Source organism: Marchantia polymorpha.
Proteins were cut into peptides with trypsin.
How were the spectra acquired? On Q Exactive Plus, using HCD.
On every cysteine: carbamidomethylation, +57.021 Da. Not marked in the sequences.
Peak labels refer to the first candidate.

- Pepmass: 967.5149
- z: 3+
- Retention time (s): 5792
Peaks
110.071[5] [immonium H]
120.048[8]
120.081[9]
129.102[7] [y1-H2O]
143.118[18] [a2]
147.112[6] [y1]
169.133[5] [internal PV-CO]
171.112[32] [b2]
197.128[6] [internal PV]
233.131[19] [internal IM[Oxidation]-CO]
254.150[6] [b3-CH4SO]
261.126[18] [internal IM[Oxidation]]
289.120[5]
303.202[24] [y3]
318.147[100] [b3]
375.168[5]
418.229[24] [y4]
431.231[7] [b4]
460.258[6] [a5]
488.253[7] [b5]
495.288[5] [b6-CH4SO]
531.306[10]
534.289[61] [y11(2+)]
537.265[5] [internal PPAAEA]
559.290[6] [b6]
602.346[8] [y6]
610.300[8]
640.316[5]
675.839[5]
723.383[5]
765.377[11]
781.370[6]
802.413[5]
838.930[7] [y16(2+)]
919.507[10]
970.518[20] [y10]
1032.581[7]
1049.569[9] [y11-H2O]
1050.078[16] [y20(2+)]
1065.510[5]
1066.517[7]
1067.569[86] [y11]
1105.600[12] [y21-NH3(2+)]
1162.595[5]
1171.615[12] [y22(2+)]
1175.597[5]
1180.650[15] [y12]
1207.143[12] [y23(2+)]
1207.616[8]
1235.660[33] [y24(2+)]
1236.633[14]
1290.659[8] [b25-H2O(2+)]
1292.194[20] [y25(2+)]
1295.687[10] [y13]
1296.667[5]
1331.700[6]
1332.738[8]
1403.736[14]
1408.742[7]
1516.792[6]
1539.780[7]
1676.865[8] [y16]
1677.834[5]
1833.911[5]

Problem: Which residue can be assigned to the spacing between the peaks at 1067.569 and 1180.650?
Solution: Between the peaks lies a gap of 113.081, matching leucine or isoleucine (L/I), for which the residue mass is 113.084.

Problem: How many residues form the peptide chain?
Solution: Residue count: 28.

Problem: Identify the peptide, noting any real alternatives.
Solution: GIM[Oxidation]LGADQPVILHMLDIPPAAEALN[Deamidated]GVK
Confidence: 99%

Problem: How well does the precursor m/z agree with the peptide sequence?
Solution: Error in ppm: +1.4 (calculated m/z 967.5135).

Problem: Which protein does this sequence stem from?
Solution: Malate dehydrogenase (AXG93_2557s1030, A0A176WUC7), residues 28 to 55.

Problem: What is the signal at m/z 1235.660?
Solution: Peak at m/z 1235.660, assigned y24(2+): the last 24 residues (GADQPVILHMLDIPPAAEALNGVK), charge 2+.

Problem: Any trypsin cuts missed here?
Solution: None present.